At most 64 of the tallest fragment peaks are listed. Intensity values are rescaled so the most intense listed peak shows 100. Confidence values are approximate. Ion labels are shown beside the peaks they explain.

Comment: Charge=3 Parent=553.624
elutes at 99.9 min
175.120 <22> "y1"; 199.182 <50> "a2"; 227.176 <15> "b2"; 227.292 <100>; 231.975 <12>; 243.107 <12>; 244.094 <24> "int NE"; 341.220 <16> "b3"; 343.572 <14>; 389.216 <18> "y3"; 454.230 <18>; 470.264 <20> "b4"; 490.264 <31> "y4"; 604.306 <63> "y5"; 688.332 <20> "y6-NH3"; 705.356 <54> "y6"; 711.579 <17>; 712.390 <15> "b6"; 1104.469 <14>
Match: LLNELEELTNTVDR
Conf.: 0.99
Matched intensity: 65%

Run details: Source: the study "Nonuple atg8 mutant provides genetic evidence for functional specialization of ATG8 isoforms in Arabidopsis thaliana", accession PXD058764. Sampled organism(s): Arabidopsis thaliana. Seedlings in ½ MS or nitrogen-free ½ MS overnight, 50 µM biotin 1 h; streptavidin pull-down, on-bead trypsin digestion; nanoLC C18 120 min gradient, Orbitrap Exploris 480 DDA with FAIMS (CV −45/−60/−75 V). Sample details: strain: Col-0; material: seedlings, 7-day-old; extract: streptavidin pull-down of biotinylated proteins, on-bead trypsin digest. Digest: trypsin. Spectra from Orbitrap Exploris 480, fragmentation method HCD.